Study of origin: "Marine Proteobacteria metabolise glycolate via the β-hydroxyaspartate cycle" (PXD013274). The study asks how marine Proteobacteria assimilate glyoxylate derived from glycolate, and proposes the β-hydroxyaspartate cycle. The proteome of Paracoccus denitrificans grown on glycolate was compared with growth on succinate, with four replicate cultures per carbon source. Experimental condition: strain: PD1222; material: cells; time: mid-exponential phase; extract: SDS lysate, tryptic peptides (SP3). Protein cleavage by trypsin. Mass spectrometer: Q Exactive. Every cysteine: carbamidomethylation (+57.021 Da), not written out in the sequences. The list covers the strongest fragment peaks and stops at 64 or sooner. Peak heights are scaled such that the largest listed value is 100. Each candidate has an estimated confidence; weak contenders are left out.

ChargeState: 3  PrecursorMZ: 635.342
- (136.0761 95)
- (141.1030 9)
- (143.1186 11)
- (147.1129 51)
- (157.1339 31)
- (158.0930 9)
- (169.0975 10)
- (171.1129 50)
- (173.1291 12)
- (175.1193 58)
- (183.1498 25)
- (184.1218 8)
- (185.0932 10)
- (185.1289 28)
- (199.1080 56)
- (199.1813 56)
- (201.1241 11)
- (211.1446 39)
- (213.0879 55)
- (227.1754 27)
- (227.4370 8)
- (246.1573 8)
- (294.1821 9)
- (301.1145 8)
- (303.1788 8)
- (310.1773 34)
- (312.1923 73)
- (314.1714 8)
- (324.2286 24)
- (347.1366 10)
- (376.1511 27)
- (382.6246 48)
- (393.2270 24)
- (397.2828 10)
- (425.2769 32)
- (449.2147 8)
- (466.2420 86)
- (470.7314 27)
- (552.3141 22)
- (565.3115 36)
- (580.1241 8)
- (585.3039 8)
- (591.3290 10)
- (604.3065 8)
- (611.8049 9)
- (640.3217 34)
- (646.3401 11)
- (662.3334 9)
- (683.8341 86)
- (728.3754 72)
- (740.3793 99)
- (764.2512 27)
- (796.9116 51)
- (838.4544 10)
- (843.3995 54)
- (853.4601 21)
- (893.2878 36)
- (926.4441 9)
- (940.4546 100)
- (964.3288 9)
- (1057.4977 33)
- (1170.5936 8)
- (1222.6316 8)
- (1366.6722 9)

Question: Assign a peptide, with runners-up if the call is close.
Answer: TPLIISGPSQDRSELYK [99%]

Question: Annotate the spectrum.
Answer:
136.0761	imm(Y)
147.1129	y1+
171.1129	a2+
199.1080	b2+
294.1821	b3-H2O+
310.1773	y2+
312.1923	b3+
324.2286	internal PLI
397.2828	a4+
425.2769	b4+
611.8049	y10++
640.3217	y11++
683.8341	y12++
740.3793	y13++
796.9116	y14++
853.4601	y15++
1366.6722	y12+

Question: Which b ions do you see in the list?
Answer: b2, b3 and b4.

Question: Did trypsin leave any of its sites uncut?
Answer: 1 altogether: after R12.

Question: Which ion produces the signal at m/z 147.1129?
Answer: The m/z 147.1129 peak is y1+, meaning the last residue (K), charge 1+.

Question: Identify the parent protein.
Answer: Protein translocase subunit SecA (secA, A1B592), residues 223 to 239.